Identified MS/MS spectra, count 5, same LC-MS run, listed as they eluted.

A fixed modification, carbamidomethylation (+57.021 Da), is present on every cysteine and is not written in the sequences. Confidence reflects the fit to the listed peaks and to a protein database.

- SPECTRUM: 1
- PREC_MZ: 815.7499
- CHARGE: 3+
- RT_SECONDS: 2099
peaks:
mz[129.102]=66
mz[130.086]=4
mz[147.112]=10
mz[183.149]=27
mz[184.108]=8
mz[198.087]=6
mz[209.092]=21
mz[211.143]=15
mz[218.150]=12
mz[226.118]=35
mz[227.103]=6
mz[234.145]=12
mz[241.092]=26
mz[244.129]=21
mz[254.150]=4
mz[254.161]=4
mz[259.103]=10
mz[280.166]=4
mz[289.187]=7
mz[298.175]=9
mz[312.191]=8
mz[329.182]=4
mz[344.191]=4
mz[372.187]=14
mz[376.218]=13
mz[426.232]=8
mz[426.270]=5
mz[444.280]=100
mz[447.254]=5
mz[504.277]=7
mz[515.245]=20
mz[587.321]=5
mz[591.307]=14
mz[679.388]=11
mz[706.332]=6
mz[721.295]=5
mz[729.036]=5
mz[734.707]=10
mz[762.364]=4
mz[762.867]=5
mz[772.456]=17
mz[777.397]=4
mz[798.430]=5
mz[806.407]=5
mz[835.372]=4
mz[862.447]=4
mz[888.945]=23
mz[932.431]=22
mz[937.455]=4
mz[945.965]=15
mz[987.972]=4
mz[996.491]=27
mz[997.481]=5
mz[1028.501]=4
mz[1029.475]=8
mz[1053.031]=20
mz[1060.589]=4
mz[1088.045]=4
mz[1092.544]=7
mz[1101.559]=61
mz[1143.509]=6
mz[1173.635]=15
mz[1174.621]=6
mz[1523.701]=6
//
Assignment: DKPLTNPRPPSVGGPPEDSGASAAK
Reliability: 0.99
Could also be: nothing close
Molecular formula: C104H169N31O37
Theoretical neutral mass: 2444.2296 Da
Mass error: -0.7 ppm
Explained intensity: 61%
Cleavages seen: 17 of 24
Residues whose order the peaks leave open: D1-K2, P7-R8, P9-G14
Explained peaks: 147.112: y1, 218.150: y2, 289.187: y3, 376.218: y4, 447.254: y5, 504.277: y6, 591.307: y7, 706.332: y8, 835.372: y9, 932.431: y10, 1029.475: y11, 515.245: y11++, 762.364: y17++, 888.945: y19++, 945.965: y20++, 996.491: y21++, 1053.031: y22++, 1101.559: y23++, 734.707: y23+++, 244.129: b2, 129.102: y1-H2O, 130.086: y1-NH3, 937.455: y20-NH3++, 987.972: y21-NH3++, 1092.544: y23-H2O++, 226.118: b2-H2O, 227.103: b2-NH3, 183.149: int(PL-CO), 211.143: int(PL), 254.161: int(PR), 312.191: int(PLT), 329.182: int(LTN), 426.232: int(PLTN), 679.388: int(PLTNPR), 762.867: y17++ isotope

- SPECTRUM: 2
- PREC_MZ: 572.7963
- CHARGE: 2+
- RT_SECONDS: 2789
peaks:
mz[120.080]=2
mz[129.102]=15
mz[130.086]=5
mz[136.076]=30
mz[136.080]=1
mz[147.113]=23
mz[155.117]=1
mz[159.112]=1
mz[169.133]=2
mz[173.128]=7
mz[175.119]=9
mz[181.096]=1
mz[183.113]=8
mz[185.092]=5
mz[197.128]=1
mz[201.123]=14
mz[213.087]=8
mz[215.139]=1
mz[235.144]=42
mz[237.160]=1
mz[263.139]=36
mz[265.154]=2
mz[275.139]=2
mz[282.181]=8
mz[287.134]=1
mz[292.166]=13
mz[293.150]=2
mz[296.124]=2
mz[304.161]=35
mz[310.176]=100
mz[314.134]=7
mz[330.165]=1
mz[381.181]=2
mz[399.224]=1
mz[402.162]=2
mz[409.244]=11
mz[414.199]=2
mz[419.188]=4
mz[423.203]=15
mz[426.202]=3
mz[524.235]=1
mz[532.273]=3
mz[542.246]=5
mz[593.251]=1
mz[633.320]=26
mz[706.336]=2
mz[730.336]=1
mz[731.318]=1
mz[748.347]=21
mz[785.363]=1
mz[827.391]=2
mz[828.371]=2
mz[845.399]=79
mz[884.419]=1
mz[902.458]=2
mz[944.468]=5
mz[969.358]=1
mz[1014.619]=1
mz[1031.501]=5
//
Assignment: LSVPDTIDER
Reliability: 0.99
Could also be: nothing close
Molecular formula: C48H81N13O19
Theoretical neutral mass: 1143.5772 Da
Mass error: +0.8 ppm
Explained intensity: 48%
Cleavages seen: 9 of 9
Residues whose order the peaks leave open: none
Explained peaks: 175.119: y1, 304.161: y2, 419.188: y3, 532.273: y4, 633.320: y5, 748.347: y6, 845.399: y7, 423.203: y7++, 944.468: y8, 1031.501: y9, 201.123: b2, 287.134: y2-NH3, 402.162: y3-NH3, 730.336: y6-H2O, 731.318: y6-NH3, 827.391: y7-H2O, 828.371: y7-NH3, 414.199: y7-H2O++, 183.113: b2-H2O, 282.181: b3-H2O, 173.128: a2, 169.133: int(VP-CO), 185.092: int(PD-CO), 197.128: int(VP), 213.087: int(PD), 215.139: int(TI), 296.124: int(PDT-H2O), 314.134: int(PDT), 330.165: int(DTI), 542.246: int(PDTID)

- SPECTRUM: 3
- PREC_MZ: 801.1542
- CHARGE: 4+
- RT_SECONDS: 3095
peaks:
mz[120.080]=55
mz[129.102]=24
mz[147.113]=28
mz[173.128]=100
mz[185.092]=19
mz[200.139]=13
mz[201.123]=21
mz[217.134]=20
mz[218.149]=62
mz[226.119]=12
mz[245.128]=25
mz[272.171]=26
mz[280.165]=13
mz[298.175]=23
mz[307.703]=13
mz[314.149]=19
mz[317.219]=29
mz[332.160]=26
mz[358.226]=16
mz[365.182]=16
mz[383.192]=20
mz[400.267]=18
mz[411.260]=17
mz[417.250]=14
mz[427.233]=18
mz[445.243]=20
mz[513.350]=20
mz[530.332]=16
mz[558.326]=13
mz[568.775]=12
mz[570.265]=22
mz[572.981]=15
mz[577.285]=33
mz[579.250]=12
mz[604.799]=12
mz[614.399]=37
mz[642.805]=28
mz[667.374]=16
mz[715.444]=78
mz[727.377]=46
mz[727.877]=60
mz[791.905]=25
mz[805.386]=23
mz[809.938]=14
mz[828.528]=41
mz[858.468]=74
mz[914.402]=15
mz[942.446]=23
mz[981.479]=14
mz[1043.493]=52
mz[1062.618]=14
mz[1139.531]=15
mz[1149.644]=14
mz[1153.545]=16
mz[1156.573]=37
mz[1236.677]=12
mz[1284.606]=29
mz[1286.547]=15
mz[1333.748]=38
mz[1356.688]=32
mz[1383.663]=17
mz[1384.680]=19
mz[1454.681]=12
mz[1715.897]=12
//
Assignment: SIGPAESHPHTPQM[+15.9949]PPSTPSSSFLTTLKPR
Reliability: 0.90
Could also be: nothing close
Molecular formula: C140H221N39O45S
Theoretical neutral mass: 3200.5924 Da
Mass error: -1.5 ppm
Explained intensity: 39%
Cleavages seen: 13 of 29
Residues whose order the peaks leave open: S1-I2, G3-M14, P16-T18, S22-F23, P29-R30
Explained peaks: 272.171: y2, 400.267: y3, 513.350: y4, 614.399: y5, 307.703: y5++, 715.444: y6, 358.226: y6++, 828.528: y7, 1062.618: y9, 1149.644: y10, 1236.677: y11, 1333.748: y12, 667.374: y12++, 809.938: y15++, 858.468: y16++, 201.123: b2, 173.128: a2, 226.119: int(GPA), 383.192: int(PPST), 120.080: imm(F)

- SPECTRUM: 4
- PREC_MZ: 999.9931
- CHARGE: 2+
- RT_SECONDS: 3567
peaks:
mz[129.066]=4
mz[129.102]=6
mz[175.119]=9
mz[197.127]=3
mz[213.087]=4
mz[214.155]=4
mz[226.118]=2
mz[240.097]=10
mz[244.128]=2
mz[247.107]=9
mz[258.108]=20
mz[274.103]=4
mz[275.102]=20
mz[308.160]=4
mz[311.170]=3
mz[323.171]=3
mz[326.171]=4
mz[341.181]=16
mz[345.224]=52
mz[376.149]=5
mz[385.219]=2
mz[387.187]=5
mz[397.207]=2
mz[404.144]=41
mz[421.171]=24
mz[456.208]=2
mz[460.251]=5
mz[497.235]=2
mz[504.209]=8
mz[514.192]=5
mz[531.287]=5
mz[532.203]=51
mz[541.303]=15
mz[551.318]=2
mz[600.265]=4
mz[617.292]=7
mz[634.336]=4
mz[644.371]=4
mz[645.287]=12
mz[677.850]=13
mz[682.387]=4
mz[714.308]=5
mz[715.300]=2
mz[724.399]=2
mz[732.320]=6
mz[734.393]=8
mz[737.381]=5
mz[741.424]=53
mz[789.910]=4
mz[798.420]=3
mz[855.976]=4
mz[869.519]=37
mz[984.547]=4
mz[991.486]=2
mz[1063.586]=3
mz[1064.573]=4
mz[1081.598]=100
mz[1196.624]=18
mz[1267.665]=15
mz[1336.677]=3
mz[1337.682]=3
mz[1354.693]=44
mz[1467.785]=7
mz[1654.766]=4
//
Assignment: [-17.0265]-QYEQISADPDKPLADGIR
Reliability: 0.99
Could also be: nothing close
Molecular formula: C87H135N23O31
Theoretical neutral mass: 1997.9694 Da
Mass error: +1.1 ppm
Explained intensity: 92%
Cleavages seen: 15 of 17
Residues whose order the peaks leave open: Q1-Y2, G16-I17
Explained peaks: 175.119: y1, 345.224: y3, 460.251: y4, 531.287: y5, 644.371: y6, 741.424: y7, 869.519: y8, 984.547: y9, 1081.598: y10, 541.303: y10++, 1196.624: y11, 1267.665: y12, 634.336: y12++, 1354.693: y13, 677.850: y13++, 1467.785: y14, 734.393: y14++, 798.420: y15++, 275.102: b2, 404.144: b3, 532.203: b4, 645.287: b5, 732.320: b6, 1654.766: b15, 724.399: y7-NH3, 1063.586: y10-H2O, 1064.573: y10-NH3, 1336.677: y13-H2O, 789.910: y15-NH3++, 514.192: b4-H2O, 714.308: b6-H2O, 247.107: a2, 376.149: a3, 504.209: a4, 617.292: a5, 991.486: parent-NH3++, 213.087: int(DP), 240.097: int(EQ-H2O), 244.128: int(DK), 258.108: int(EQ), 274.103: int(SAD), 341.181: int(PDK), 387.187: int(ISAD), 397.207: int(PLAD), 421.171: int(YEQ), 456.208: int(DPDK), 551.318: int(PDKPL), 1337.682: y13-H2O isotope

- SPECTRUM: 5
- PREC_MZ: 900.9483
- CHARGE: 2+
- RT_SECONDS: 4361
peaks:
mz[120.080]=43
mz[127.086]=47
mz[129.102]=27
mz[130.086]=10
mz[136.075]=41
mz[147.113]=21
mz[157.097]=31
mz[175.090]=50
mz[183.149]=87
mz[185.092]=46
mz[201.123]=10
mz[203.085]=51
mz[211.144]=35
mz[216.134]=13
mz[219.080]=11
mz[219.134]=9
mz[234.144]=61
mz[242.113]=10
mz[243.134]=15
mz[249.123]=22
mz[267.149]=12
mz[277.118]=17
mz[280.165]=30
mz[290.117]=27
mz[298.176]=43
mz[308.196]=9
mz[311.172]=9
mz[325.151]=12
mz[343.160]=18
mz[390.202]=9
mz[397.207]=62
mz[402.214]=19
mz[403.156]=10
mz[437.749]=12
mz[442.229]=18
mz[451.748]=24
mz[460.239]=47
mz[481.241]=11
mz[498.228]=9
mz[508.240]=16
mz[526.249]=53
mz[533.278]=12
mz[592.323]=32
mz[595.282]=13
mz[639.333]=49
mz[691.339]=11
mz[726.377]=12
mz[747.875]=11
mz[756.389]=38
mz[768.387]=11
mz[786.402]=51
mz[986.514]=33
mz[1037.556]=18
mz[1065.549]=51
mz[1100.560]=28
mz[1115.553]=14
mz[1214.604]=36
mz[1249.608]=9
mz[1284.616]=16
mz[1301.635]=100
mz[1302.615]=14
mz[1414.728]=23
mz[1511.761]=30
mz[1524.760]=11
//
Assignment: AMSPLSNNSLFLEYSK
Reliability: 0.99
Could also be: nothing close
Molecular formula: C80H125N19O26S
Theoretical neutral mass: 1799.8764 Da
Mass error: +3.1 ppm
Explained intensity: 71%
Cleavages seen: 13 of 15
Residues whose order the peaks leave open: A1-M2, S9-L10
Explained peaks: 147.113: y1, 234.144: y2, 397.207: y3, 526.249: y4, 639.333: y5, 786.402: y6, 986.514: y8, 1100.560: y9, 1214.604: y10, 1301.635: y11, 1414.728: y12, 1511.761: y13, 756.389: y13++, 203.085: b2, 290.117: b3, 129.102: y1-H2O, 130.086: y1-NH3, 216.134: y2-H2O, 508.240: y4-H2O, 768.387: y6-H2O, 1284.616: y11-NH3, 747.875: y13-NH3++, 175.090: a2, 157.097: int(SP-CO), 183.149: int(PL-CO), 185.092: int(SP), 201.123: int(LS), 211.144: int(PL), 219.080: int(MS), 243.134: int(LE), 280.165: int(SPL-H2O), 298.176: int(SPL), 390.202: int(FLE), 403.156: int(SNNS), 120.080: imm(F), 136.075: imm(Y)

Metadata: Sample: Homo sapiens. Sample details: clinical group: histologically normal; time: adult; material: B cells; extract: basic reversed-phase peptide fractionation; method: basic reversed-phase fractionation, LTQ Orbitrap Elite; fraction: 22. Frag. method: HCD.